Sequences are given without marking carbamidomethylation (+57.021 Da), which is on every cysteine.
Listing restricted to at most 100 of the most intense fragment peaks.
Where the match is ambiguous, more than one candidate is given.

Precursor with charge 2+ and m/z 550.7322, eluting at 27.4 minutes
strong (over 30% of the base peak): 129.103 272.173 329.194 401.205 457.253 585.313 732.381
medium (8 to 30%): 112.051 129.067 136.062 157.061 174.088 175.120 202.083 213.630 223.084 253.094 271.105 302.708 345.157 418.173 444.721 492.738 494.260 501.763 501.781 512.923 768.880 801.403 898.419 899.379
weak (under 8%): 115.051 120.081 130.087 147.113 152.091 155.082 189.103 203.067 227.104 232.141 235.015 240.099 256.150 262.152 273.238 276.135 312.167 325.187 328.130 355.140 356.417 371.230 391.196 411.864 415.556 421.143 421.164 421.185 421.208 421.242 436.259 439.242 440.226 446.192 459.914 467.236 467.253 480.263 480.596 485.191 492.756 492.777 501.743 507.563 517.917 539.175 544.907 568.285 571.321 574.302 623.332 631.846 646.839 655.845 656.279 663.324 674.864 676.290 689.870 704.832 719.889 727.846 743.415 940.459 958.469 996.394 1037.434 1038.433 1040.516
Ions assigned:
* 175.120 = y1 +R
* 232.141 = y2 +G
* 329.194 = y3 +P
* 457.253 = y4 +Q
* 585.313 = y5 +Q
* 732.381 = y6 +F
* 899.379 = y7 +S[Phospho]
* 202.083 = b2 +NS
* 312.167 = y3-17
* 439.242 = y4-18
* 440.226 = y4-17
* 568.285 = y5-17
* 801.403 = y7-98
* 401.205 = y7-98^2
* 444.721 = y8-98^2
* 271.105 = b3-98
* 418.173 = b4-98
* 174.088 = a2
* 501.743 = parent-98^2
* 120.081 = imm(F)
Ranked matches:
1) NSS[Phospho]FQQPGR: firm, 99%
Mods: phosphorylation on S3 | Calculated mass: 1099.4448 Da | Intensity explained: 38% | Bonds covered: 7 of 8 | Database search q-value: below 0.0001 | Species: Homo sapiens

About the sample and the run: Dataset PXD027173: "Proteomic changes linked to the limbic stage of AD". Derived from Homo sapiens. Recorded for this sample: material: brain tissue, perirhinal cortex; clinical group: Alzheimer's disease (Braak stage III-IV); extract: Fe(III)-IMAC phosphopeptide enrichment. The digest was prepared with trypsin. Mass spectrometer: Q Exactive HF. Fragmentation method: HCD.